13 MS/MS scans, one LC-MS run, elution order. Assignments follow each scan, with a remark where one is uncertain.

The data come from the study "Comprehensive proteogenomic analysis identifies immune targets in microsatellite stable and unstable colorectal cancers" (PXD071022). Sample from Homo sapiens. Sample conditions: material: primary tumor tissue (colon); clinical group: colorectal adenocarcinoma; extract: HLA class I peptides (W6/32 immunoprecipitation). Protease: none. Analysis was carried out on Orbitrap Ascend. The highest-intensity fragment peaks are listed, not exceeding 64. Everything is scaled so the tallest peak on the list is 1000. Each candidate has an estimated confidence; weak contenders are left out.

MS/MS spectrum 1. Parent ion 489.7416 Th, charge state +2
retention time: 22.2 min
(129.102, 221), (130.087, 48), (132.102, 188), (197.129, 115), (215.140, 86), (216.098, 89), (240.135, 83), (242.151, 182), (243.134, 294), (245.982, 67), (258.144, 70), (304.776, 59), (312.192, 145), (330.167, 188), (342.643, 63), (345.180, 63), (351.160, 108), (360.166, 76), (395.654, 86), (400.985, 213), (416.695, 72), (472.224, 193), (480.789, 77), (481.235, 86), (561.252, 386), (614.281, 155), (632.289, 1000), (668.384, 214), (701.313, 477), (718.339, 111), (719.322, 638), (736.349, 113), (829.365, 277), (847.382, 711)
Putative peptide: KESSEASQL
Probability correct: 99%
Alternative assignments: none in contention
Peak annotations: y1 at 132.102, int(SQ) at 216.098, b2-H2O at 240.135, y2-H2O at 242.151, y2-NH3 at 243.134, b2 at 258.144, y3-NH3 at 330.167, b3 at 345.180, b7-H2O^2 at 351.160, b7^2 at 360.166, b5 at 561.252, b6-H2O at 614.281, b6 at 632.289, b7-H2O at 701.313, b7 at 719.322, b8-H2O at 829.365, b8 at 847.382

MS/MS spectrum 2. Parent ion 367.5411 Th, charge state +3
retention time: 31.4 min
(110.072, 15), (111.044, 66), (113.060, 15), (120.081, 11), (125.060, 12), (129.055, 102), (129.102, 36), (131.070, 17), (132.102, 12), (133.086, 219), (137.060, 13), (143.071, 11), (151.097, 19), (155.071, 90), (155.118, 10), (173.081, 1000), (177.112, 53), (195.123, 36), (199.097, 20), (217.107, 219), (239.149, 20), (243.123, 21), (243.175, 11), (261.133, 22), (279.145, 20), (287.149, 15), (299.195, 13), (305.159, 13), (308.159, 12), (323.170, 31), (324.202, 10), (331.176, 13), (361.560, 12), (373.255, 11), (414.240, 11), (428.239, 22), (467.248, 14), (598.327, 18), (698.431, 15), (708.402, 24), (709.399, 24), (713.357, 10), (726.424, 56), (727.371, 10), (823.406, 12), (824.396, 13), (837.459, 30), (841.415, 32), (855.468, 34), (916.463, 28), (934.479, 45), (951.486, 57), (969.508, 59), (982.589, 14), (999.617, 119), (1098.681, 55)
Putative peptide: KQRIAEENI
Probability correct: 90%
Alternative assignments: none in contention
Peak annotations: b2-H2O^2 at 120.081, y1 at 132.102, b2-H2O at 239.149, b5^2 at 299.195, b7^2 at 428.239, a6 at 698.431, b6-NH3 at 709.399, b6 at 726.424, b7-H2O at 837.459, b7 at 855.468, b8 at 969.508

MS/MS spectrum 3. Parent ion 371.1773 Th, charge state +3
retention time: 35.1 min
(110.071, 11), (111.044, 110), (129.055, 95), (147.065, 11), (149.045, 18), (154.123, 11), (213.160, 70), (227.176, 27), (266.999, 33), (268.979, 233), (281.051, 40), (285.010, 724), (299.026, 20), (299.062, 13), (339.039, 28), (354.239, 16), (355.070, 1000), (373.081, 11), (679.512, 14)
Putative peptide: EEVNHYHAL
Probability correct: 60%
Alternative assignments: none in contention
Peak annotations: immonium H at 110.071

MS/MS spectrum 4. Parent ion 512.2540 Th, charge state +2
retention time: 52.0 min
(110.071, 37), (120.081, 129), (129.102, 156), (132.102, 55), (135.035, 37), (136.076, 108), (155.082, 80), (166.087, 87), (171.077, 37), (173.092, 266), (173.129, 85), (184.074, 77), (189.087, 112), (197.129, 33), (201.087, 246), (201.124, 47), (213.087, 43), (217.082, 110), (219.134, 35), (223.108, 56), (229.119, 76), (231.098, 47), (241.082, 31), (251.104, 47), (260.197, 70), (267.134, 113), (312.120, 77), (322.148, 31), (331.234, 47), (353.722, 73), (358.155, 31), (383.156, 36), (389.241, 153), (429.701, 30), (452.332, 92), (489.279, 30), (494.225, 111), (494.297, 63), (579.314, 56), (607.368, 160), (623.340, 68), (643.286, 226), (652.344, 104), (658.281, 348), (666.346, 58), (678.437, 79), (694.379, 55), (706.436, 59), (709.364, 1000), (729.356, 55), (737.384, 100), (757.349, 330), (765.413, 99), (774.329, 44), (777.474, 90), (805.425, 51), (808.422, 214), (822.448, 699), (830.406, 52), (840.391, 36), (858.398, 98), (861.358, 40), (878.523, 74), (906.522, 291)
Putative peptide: EEAAEYAKL
Probability correct: 90%
Alternative assignments: none in contention
Peak annotations: y1 at 132.102, immonium Y at 136.076, a2 at 231.098, b2-H2O at 241.082, y2 at 260.197, b3-H2O at 312.120, y3 at 331.234, b4-H2O at 383.156, y4 at 494.297, y5 at 623.340, y6 at 694.379, y7 at 765.413
Looks chimeric with: AEIGYRNSL, 2+, precursor 511.77. Ions: b2 at 201.087, y2 at 219.134, y4 at 489.279, y5 at 652.344, y6 at 709.364, y7 at 822.448

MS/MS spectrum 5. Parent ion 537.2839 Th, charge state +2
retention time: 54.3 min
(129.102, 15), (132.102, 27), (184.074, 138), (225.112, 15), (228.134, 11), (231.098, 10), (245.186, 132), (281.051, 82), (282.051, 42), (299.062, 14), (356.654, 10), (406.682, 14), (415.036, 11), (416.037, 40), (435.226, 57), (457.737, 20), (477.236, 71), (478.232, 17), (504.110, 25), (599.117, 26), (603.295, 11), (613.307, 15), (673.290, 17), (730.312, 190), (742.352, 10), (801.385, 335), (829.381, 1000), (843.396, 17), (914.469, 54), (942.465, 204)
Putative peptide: SEDRNAGVIL
Probability correct: 90%
Alternative assignments: none in contention
Peak annotations: y1 at 132.102, int(AGV) at 228.134, y2 at 245.186, b7-H2O^2 at 356.654, b8-NH3^2 at 406.682, b6 at 673.290, b7 at 730.312, a8 at 801.385, b8 at 829.381, a9 at 914.469, b9 at 942.465

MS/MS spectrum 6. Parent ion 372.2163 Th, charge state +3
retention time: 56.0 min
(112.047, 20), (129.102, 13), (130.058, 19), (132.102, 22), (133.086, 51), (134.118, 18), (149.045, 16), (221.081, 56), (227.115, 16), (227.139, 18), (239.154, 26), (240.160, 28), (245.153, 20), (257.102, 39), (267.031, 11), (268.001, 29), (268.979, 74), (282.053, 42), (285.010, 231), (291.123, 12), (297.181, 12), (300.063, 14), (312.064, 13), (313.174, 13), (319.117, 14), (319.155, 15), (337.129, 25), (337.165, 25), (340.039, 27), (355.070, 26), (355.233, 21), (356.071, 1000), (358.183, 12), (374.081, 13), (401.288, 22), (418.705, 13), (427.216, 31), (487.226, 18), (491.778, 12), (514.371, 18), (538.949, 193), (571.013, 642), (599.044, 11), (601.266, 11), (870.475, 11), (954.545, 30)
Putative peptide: SRNENLRLL
Probability correct: 90%
Alternative assignments: none in contention
Peak annotations: y1 at 132.102, b2-NH3 at 227.115, b3 at 358.183, y3 at 401.288, b7-NH3^2 at 427.216, b4 at 487.226, y4 at 514.371, b5 at 601.266

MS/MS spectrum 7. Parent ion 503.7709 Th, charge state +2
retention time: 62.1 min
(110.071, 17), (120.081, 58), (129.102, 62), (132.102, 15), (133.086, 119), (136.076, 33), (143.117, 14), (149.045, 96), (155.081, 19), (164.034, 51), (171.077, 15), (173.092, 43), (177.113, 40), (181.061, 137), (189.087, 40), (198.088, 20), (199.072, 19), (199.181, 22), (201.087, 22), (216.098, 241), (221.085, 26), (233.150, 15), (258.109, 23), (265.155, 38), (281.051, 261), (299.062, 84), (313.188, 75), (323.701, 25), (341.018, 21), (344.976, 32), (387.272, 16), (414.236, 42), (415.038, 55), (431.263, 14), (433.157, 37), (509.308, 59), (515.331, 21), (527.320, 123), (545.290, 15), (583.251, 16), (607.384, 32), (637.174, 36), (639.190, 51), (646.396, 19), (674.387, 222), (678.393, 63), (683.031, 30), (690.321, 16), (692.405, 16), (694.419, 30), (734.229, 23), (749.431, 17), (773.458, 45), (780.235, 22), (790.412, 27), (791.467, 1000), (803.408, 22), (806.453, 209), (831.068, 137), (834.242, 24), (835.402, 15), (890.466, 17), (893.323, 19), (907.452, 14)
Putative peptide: AEGAYQVRL
Probability correct: 90%
Alternative assignments: none in contention
Peak annotations: y1 at 132.102, immonium Y at 136.076, a2 at 173.092, b2 at 201.087, b3 at 258.109, y3 at 387.272, y4 at 515.331, y5 at 678.393, y6 at 749.431, y7 at 806.453

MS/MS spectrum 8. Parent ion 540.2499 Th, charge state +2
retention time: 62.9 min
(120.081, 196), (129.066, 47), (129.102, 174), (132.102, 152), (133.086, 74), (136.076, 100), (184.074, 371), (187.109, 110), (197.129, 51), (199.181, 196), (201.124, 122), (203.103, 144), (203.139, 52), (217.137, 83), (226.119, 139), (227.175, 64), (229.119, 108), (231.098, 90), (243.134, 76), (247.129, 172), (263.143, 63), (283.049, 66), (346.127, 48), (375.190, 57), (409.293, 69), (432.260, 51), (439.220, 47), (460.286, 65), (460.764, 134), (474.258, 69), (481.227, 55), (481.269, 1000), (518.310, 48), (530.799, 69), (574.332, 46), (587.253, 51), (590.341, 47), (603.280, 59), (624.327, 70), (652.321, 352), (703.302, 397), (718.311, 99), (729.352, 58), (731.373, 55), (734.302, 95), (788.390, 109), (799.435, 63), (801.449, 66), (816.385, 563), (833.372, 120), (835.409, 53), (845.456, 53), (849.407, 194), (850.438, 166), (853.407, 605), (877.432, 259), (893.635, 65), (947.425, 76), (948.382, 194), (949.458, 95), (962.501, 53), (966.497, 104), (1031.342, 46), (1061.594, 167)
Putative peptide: TEDKMEVDL
Probability correct: 99%
Alternative assignments: none in contention
Peak annotations: y1 at 132.102, a2 at 203.103, y2-H2O at 229.119, b2 at 231.098, y2 at 247.129, b3 at 346.127, b5-H2O at 587.253, b6 at 734.302, b7 at 833.372, y7 at 849.407

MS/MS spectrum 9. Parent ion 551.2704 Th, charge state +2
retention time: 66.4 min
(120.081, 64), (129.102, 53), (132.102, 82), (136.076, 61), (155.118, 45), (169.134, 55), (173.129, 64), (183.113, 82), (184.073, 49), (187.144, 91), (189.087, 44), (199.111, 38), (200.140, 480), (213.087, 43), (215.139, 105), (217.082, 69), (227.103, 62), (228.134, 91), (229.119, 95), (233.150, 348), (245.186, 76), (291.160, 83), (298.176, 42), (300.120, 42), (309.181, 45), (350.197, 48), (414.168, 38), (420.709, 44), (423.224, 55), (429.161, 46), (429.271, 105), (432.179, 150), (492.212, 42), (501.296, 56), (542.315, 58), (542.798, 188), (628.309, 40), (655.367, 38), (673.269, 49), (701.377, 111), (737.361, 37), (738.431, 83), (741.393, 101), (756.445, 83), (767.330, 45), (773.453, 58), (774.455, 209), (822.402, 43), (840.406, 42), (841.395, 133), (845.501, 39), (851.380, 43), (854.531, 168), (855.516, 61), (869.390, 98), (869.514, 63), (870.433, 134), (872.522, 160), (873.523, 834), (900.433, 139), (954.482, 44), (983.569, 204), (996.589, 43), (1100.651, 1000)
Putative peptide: SETEPEPVTL
Probability correct: 90%
Alternative assignments: none in contention
Peak annotations: y1 at 132.102, a2 at 189.087, y2-H2O at 215.139, b2 at 217.082, y2 at 233.150, b3-H2O at 300.120, b4-H2O at 429.161, y4 at 429.271, y6 at 655.367, b6 at 673.269, a8 at 841.395, b8-H2O at 851.380, b8 at 869.390

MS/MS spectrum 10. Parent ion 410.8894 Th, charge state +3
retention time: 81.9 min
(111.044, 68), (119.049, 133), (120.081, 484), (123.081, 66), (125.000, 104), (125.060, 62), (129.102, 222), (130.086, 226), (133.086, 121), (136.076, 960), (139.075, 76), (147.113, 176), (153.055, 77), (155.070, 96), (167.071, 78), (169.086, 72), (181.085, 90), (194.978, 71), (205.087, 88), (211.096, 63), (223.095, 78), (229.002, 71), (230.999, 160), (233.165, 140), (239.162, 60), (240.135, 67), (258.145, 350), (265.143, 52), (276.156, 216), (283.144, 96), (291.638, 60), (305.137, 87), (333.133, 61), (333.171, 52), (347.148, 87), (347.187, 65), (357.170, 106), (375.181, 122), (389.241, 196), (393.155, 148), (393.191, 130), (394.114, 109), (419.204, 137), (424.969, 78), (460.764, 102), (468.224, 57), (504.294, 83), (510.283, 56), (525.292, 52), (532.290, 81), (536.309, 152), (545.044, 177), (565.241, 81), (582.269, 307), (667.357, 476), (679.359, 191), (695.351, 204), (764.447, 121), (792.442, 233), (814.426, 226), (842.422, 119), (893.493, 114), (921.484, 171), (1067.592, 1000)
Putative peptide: YFRDLFIEK
Probability correct: 99%
Alternative assignments: none in contention
Peak annotations: immonium F at 120.081, y1-H2O at 129.102, y1-NH3 at 130.086, immonium Y at 136.076, y1 at 147.113, y2-H2O at 258.145, y2 at 276.156, a2 at 283.144, b4^2 at 291.638, y3 at 389.241, int(FRD) at 419.204, y7^2 at 460.764, y8-H2O^2 at 525.292, int(FRDL) at 532.290, y4 at 536.309, b4-NH3 at 565.241, b4 at 582.269, a5 at 667.357, b5 at 695.351, a6 at 814.426, b6 at 842.422, y8 at 1067.592

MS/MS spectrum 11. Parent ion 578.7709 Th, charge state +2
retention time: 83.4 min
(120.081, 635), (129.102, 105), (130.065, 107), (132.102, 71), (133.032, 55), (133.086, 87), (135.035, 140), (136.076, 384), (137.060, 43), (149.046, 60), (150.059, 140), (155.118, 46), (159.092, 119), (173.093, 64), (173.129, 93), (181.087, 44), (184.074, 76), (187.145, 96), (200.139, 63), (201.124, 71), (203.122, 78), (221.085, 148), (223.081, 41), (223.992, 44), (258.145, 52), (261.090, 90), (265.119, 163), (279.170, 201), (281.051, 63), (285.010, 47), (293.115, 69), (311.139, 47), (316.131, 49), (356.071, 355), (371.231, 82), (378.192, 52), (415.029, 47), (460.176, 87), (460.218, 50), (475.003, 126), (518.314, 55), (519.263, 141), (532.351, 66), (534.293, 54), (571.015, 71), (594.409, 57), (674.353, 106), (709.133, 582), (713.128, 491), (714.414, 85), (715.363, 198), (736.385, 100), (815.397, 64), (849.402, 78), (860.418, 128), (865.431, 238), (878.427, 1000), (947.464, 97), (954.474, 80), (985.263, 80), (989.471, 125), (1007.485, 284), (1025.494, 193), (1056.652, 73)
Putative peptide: KELYGTWEM
Probability correct: 99%
Alternative assignments: none in contention
Peak annotations: immonium Y at 136.076, y1 at 150.059, immonium W at 159.092, b2 at 258.145, y2-H2O at 261.090, b3 at 371.231, b4 at 534.293, b6-H2O at 674.353, b8-H2O at 989.471, b8 at 1007.485

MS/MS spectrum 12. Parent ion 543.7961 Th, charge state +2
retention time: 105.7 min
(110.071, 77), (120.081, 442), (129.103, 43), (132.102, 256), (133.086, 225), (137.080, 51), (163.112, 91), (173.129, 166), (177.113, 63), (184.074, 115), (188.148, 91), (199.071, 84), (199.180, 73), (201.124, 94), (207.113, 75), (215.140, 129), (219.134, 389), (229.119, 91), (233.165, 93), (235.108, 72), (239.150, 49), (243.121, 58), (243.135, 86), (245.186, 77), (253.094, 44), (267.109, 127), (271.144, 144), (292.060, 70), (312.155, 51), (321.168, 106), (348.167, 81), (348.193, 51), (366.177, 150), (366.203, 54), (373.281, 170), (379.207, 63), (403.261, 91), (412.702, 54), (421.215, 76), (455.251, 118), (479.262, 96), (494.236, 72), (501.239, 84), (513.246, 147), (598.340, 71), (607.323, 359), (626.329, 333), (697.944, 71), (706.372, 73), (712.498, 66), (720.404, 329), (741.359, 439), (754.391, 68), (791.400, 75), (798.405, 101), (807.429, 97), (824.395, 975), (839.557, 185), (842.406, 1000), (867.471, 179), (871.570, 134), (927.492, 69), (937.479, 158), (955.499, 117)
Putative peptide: HEVFLDTII
Probability correct: 99%
Alternative assignments: none in contention
Peak annotations: immonium H at 110.071, immonium F at 120.081, y1 at 132.102, int(EV-CO) at 201.124, int(TI) at 215.140, int(EV) at 229.119, y2 at 245.186, b2 at 267.109, b3-H2O at 348.167, b3 at 366.177, b7-H2O^2 at 412.702, b4 at 513.246, a5 at 598.340, b5 at 626.329, b6 at 741.359, b7-H2O at 824.395, b7 at 842.406, b8-H2O at 937.479
Looks chimeric with: IQHDLIFSL, 2+, precursor 543.30. Ions: y2 at 219.134, y3 at 366.203, b3 at 379.207, b4 at 494.236, b5 at 607.323, b6 at 720.404, b7 at 867.471

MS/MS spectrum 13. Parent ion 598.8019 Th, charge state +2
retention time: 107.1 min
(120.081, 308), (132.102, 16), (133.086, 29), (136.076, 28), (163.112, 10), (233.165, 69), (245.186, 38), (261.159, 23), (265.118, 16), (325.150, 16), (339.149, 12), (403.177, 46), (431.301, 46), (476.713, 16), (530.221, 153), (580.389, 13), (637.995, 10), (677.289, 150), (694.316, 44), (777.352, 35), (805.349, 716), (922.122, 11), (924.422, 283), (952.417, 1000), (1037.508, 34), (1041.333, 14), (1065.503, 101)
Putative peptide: REEDFQFIL
Probability correct: 99%
Alternative assignments: none in contention
Peak annotations: immonium F at 120.081, y1 at 132.102, int(FI-CO) at 233.165, y2 at 245.186, int(FI) at 261.159, b5^2 at 339.149, b6^2 at 403.177, b7^2 at 476.713, b4 at 530.221, b5 at 677.289, a6 at 777.352, b6 at 805.349, a7 at 924.422, b7 at 952.417, a8 at 1037.508, b8 at 1065.503